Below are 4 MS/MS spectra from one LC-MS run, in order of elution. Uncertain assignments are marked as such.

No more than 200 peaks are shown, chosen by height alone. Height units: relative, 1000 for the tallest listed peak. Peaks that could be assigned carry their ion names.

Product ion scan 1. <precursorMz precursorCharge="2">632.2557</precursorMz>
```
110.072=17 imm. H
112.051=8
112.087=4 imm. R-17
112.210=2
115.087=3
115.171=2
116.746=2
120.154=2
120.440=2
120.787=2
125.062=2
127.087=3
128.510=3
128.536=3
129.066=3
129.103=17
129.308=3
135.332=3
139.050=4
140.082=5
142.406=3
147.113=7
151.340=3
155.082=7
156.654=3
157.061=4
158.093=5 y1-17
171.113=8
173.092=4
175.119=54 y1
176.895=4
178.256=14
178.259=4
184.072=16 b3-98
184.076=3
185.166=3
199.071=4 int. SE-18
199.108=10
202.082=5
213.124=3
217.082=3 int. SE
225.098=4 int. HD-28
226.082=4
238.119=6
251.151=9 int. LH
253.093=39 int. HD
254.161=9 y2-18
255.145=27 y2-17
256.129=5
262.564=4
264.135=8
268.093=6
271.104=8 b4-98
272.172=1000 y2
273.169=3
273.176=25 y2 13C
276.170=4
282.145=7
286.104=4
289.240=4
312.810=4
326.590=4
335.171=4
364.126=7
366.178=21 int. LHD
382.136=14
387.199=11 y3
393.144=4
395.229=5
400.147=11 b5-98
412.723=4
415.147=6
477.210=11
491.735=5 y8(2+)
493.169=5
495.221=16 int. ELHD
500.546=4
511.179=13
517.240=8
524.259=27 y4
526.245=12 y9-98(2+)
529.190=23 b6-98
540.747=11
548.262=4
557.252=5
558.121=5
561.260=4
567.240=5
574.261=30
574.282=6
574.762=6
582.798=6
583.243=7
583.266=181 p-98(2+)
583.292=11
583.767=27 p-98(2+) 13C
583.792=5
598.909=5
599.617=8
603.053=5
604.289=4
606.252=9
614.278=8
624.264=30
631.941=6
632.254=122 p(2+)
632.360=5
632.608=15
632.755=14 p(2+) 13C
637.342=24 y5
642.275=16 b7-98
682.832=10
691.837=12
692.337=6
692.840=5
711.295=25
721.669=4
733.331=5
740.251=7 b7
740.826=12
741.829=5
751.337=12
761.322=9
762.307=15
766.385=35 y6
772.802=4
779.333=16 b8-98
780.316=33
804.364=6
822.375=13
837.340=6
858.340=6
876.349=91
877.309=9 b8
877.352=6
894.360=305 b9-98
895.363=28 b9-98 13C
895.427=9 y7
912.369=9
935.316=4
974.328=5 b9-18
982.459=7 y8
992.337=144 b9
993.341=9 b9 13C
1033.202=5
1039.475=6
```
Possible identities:
* GGS[Phospho]SEELHDPR (prob. 0.65)
* GGSS[Phospho]EELHDPR (prob. 0.35)
Protein match: Isoform 2 of Hepatoma-derived growth factor-related protein 2 (Hdgfl2, Q3UMU9-2)

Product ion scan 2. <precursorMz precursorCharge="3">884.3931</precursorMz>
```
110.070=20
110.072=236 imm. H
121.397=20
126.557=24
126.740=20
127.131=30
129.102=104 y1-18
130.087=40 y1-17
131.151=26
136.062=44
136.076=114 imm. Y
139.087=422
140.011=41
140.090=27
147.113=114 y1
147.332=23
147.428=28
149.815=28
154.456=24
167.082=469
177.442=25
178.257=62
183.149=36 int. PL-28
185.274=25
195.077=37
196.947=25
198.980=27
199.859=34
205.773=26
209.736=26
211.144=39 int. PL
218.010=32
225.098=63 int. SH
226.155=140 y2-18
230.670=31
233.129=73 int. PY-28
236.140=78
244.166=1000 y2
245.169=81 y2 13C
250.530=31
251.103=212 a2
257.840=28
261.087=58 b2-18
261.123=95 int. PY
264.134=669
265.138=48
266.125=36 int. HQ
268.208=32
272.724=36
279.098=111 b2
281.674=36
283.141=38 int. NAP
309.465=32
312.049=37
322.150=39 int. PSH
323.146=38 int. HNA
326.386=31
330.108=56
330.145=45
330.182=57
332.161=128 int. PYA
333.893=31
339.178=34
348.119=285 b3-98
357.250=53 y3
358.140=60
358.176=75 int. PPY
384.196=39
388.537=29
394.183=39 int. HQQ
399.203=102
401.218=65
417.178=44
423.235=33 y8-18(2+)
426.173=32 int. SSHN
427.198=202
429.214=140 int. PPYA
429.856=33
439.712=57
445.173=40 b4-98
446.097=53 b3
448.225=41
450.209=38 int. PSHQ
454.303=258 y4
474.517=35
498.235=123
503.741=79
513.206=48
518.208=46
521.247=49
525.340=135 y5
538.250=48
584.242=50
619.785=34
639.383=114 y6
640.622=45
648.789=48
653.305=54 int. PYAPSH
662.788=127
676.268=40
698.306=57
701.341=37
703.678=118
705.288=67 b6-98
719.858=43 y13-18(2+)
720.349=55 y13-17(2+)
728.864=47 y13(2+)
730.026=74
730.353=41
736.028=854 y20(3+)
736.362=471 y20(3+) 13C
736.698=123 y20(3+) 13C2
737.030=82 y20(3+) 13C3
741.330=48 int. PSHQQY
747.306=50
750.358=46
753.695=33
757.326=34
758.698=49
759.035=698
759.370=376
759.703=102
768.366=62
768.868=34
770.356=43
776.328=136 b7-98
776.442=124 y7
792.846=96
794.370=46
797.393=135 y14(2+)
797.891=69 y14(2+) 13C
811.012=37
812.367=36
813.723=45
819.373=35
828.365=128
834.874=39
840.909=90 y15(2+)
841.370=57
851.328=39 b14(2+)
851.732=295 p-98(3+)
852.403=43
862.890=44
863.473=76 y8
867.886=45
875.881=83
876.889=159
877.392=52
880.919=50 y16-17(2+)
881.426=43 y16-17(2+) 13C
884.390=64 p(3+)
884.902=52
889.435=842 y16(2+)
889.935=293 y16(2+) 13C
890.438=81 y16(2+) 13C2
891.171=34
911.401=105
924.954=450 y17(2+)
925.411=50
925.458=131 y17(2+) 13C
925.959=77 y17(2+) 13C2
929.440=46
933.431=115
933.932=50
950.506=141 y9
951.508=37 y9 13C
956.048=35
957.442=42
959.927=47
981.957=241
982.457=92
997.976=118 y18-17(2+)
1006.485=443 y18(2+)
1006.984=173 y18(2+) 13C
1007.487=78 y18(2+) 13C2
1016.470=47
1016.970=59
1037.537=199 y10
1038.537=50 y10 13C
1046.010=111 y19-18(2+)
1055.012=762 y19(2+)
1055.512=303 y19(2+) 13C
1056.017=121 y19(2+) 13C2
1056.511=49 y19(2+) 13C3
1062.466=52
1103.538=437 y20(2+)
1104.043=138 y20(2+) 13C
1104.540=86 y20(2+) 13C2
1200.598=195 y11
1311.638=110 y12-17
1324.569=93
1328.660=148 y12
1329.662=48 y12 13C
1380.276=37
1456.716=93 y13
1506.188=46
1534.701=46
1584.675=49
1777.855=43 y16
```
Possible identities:
* DYS[Phospho]PPYAPSHQQYSSSHNAPLPK (prob. 0.99)
Monoisotopic mass: 2650.1489 Da
Matched intensity: 60%
Protein match: Zinc finger CCCH domain-containing protein 4 (Zc3h4, Q6ZPZ3)

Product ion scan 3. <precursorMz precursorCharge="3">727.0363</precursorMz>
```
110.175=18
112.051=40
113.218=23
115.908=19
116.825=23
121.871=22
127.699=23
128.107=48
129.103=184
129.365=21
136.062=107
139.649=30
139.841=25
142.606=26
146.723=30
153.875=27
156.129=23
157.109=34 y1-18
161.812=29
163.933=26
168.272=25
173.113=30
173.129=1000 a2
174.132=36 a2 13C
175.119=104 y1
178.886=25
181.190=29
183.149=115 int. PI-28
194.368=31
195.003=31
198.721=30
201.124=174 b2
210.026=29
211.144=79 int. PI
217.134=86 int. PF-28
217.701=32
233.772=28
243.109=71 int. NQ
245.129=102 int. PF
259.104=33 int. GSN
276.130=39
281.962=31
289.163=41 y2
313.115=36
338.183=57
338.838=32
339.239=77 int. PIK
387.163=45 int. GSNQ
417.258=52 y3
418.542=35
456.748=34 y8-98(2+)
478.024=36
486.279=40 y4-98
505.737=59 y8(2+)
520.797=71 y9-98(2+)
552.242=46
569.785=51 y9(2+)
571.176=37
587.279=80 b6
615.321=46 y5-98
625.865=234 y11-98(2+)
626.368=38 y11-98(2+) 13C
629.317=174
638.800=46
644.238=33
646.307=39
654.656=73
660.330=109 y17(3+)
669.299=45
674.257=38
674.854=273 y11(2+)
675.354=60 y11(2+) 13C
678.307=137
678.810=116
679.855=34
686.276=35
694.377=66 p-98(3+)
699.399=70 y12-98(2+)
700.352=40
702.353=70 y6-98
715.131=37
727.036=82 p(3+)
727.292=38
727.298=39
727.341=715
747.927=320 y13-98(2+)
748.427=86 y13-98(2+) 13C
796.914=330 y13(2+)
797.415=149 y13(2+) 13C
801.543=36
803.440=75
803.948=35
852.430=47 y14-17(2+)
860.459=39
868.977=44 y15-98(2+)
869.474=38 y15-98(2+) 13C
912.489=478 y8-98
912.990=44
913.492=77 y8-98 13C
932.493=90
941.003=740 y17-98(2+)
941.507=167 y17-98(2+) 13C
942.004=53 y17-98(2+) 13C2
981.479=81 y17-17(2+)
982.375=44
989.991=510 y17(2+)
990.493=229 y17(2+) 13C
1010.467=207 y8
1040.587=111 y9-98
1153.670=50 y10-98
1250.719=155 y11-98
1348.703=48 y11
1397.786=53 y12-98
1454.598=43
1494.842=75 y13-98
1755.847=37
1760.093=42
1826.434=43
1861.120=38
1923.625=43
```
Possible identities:
* SIGSNQPFPIKPLSES[Phospho]KNR (prob. 0.95)
Monoisotopic mass: 2178.0834 Da
Matched intensity: 67%
Protein match: Palmitoyltransferase ZDHHC20 (Zdhhc20, Q5Y5T1)

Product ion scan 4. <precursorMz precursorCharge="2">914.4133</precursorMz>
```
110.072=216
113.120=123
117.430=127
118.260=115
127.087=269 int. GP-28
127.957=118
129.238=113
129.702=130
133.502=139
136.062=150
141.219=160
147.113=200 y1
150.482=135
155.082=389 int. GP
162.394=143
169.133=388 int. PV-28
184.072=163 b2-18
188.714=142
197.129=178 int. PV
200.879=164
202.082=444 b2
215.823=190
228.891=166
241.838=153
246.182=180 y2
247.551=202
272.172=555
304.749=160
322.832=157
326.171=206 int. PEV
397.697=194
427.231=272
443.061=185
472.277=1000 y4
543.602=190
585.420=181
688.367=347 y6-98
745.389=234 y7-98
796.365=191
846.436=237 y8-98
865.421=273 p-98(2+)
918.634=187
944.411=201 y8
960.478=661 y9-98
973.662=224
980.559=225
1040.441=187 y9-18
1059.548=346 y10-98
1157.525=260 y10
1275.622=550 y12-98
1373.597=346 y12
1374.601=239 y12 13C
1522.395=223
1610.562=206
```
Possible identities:
* NSGPVSEVNTGFS[Phospho]PEVK (prob. 0.99)
Monoisotopic mass: 1826.8088 Da
Matched intensity: 56%
Protein match: Serine/arginine repetitive matrix protein 2 (Srrm2, Q8BTI8)

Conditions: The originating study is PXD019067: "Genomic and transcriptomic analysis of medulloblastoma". The sample was prepared from Mus musculus. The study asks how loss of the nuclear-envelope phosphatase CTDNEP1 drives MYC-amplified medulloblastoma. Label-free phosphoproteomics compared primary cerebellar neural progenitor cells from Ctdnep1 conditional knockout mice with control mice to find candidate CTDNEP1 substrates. Primary cerebellar neural progenitor cells, trypsin digestion, phosphopeptide analysis; nano-LC (EASY-nLC 1200, PepMap C18, 260 min gradient) on Orbitrap Fusion Lumos, data-dependent HCD MS/MS, label-free; PEAKS Studio 8.5. Conditions of this sample: material: cerebellar neural progenitor cells (primary culture); extract: phosphopeptides. Cleavage enzyme: trypsin.